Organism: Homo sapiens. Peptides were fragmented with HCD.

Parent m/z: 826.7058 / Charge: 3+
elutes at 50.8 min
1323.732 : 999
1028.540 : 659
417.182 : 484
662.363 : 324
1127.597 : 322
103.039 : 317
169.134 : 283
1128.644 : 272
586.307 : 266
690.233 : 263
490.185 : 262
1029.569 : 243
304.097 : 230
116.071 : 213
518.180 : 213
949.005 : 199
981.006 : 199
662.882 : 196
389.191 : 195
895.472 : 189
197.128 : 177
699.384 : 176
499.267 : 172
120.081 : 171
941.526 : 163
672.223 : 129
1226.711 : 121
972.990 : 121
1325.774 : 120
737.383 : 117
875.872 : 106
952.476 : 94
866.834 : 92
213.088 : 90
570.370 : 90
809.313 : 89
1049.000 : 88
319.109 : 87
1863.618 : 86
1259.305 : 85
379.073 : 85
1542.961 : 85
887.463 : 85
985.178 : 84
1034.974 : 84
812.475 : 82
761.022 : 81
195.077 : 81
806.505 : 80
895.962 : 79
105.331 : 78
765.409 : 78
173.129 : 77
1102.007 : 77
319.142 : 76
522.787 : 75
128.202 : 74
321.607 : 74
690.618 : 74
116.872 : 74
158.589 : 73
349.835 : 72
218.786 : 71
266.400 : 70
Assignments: 499.267 [y4]; 586.307 [y5 +S]; 699.384 [y6 +L]; 812.475 [y7 +L]; 941.526 [y8 +E]; 1028.540 [y9 +S]; 1127.597 [y10 +V]; 1323.732 [y12 +PV]; 662.363 [y12^2]; 972.990 [y18^2]; 116.071 [y2-NH3^2]; 319.142 [internal FNG]; 120.081 [imm. F]
Sequences that fit:
  (carb)-C(cam)GLC(cam)GDFNGMPVVSELLSHNTK, 0.90
Calculated mass: 2477.1138 Da; Mass error: -7.3 ppm; Intensity explained: 35%; Protein match: Mucin-5AC (MUC5AC, P98088); Species: Homo sapiens; Order not shown by the fragments: C1-C4, G5-M10, P11-V12, H19-K22